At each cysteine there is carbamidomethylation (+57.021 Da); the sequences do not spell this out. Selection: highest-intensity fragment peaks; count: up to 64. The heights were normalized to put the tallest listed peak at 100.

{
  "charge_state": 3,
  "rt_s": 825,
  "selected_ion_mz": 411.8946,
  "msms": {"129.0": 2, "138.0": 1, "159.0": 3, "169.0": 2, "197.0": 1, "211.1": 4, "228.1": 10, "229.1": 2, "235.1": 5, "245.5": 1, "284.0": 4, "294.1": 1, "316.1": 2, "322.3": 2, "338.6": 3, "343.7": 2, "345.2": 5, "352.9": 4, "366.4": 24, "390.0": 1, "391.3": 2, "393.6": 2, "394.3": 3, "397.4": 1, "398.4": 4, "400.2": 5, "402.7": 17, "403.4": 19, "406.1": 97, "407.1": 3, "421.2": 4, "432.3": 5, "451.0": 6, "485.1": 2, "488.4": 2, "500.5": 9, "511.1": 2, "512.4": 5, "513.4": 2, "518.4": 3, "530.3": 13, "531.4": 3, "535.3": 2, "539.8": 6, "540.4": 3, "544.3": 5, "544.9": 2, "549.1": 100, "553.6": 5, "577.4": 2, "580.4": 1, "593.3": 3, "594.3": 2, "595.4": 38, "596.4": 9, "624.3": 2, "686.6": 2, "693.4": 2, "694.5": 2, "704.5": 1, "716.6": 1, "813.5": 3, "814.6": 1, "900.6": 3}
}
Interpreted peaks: y3 = 345.2; y5 = 530.3; y7 = 813.5; y8 = 900.6; y8(2+) = 451.0; y9(2+) = 500.5; y10(2+) = 549.1; y10(3+) = 366.4; b2 = 235.1; b4 = 421.2; b5 = 518.4; b6(2+) = 352.9; b10(2+) = 544.3; b3-H2O = 316.1; b4-H2O = 403.4; precursor-H2O(3+) = 406.1; imm. W = 159.0; y5 13C = 531.4; y7 13C = 814.6
Candidate peptides: {"HPVSPWGKPTK": 0.99}
Formula: C58H88N16O14
Calculated monoisotopic mass: 1232.6666 Da
Backbone bonds with an ion: 8 of 10
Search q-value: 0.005
Neutral mass: 1232.662 Da

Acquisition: Proteolysis was carried out with trypsin. Instrument = LTQ Orbitrap; fragmentation = CID. Fragment masses are of low resolution, good to about 0.5 m/z.